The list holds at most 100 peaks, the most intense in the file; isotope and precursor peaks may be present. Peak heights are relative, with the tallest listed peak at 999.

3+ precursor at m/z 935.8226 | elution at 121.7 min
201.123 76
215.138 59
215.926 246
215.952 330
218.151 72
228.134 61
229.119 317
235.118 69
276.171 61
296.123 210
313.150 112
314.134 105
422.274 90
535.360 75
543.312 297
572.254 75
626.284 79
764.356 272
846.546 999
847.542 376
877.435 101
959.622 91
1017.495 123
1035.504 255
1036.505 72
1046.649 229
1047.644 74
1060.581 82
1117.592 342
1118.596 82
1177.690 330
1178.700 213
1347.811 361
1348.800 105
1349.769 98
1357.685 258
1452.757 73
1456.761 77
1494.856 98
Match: LDVDENPNTAQNFGIMSIPTLLFKK 0.90
PTMs: none | Molecular formula: C126H201N31O39S | Calculated monoisotopic mass: 2804.4419 Da | Explained intensity: 53% | Bond coverage: 11 of 24 | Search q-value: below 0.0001 | Precursor neutral mass: 2804.446 Da | Order not fixed by the main ion series: L1-D2, V3-E5, P7-N12, G14-I15, P19-L21, F23-K25
Peaks accounted for:
* 201.123 = a2
* 215.138 = int TL
* 229.119 = b2
* 276.171 = int FK
* 313.150 = int PNT
* 422.274 = y3
* 535.360 = y4
* 572.254 = b5
* 626.284 = int PNTAQN
* 846.546 = y7
* 959.622 = y8
* 1046.649 = y9
* 1047.644 = y9+i
* 1060.581 = y19^2
* 1117.592 = y20^2
* 1177.690 = y10
* 1178.700 = y10+i
* 1347.811 = y12
* 1494.856 = y13

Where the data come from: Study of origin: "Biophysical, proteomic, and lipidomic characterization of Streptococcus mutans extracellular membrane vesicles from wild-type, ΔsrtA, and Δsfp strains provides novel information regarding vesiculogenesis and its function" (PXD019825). The sample material stems from Streptococcus mutans serotype C. Conditions of this sample: material: cytoplasmic membrane; medium: Terleckyj defined medium; genotype: srtA deletion. The protease here was trypsin. Measured on Q Exactive HF.